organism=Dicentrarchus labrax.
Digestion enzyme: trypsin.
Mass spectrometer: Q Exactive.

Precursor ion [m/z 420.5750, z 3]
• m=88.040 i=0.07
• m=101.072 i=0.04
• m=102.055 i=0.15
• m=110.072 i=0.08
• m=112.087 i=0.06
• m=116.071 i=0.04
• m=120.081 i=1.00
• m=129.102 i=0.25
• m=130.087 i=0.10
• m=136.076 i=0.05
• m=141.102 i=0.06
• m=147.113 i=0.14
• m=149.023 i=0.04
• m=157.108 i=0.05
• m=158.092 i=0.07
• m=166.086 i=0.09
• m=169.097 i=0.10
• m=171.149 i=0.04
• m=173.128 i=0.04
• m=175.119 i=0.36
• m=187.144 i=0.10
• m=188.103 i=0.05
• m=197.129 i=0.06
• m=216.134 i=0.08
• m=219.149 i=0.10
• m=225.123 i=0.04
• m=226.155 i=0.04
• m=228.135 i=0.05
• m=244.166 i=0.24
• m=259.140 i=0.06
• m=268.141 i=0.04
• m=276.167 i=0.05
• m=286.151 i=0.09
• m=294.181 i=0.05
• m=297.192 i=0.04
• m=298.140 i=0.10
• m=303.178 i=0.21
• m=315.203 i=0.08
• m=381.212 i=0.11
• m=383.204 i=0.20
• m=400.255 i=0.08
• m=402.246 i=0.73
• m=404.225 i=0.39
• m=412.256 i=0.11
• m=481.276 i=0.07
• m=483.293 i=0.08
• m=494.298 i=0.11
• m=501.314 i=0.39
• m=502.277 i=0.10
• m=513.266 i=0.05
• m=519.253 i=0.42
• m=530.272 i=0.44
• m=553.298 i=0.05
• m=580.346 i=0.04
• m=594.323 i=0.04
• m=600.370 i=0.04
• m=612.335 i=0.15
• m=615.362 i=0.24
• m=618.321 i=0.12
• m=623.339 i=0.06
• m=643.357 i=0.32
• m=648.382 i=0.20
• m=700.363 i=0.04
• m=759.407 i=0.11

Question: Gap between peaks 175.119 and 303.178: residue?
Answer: Here the gap is 128.059, a match for glutamine (Q) with its residue mass of 128.059.

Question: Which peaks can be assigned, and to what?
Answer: 101.072 (Imm-Q) | 102.055 (Imm-E) | 112.087 (Imm-R-NH3) | 120.081 (Imm-F) | 141.102 (PA-CO internal) | 157.108 (y1-H2O+) | 158.092 (y1-NH3+) | 169.097 (PA internal) | 175.119 (y1+) | 197.129 (VP internal) | 216.134 (b2+) | 228.135 (VQ internal) | 286.151 (y2-NH3+) | 297.192 (b3-H2O+) | 298.140 (PAE internal) | 303.178 (y2+) | 315.203 (b3+) | 402.246 (y3+) | 412.256 (b4+) | 483.293 (b5+) | 501.314 (y4+) | 594.323 (b6-H2O+) | 612.335 (b6+) | 648.382 (y5+) | 759.407 (b7+)

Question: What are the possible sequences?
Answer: SKVPAEFVVQR - confident
Likely co-fragmented peptide: RPEFIVDGATR/3 at m/z 420.89, with 276.167 (y2+) | 383.204 (b3+) | 404.225 (y4+) | 519.253 (y5+) | 530.272 (b4+) | 618.321 (y6+) | 643.357 (b5+)